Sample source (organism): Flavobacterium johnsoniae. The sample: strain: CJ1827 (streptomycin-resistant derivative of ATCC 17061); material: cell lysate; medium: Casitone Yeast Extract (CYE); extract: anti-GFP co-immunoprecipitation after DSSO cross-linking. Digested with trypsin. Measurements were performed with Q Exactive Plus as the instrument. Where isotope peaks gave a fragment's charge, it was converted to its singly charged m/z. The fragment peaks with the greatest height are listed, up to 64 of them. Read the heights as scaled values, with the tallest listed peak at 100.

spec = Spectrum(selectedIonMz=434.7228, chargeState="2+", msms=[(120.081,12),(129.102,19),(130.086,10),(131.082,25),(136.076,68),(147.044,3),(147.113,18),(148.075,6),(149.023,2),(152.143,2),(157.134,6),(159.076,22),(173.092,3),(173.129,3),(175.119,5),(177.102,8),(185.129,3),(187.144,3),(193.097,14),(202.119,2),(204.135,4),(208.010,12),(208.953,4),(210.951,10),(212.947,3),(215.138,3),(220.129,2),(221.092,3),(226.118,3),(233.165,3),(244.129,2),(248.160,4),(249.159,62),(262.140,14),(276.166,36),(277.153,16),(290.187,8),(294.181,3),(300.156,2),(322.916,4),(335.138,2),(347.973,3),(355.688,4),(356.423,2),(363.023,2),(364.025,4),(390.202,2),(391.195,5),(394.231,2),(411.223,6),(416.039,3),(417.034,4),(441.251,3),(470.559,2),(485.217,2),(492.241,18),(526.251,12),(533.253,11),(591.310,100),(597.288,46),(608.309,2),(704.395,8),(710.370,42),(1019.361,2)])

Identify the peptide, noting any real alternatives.
1) SAIADYTK - 0.99

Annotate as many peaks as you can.
147.113 → y1+
248.160 → y2+
411.223 → y3+
526.251 → y4+
597.288 → y5+
710.370 → y6+
355.688 → y6++
159.076 → b2+
129.102 → y1-H2O+
130.086 → y1-NH3+
131.082 → a2+
300.156 → internal-IAD
136.076 → imm. Y

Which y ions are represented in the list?
y1, y2, y3, y4, y5 and y6.

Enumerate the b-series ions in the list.
b2.

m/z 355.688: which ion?
m/z 355.688 represents y6++, namely the last 6 residues (IADYTK), charge 2+.

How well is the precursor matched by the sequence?
Error -3.2 ppm vs. calculated m/z 434.7242.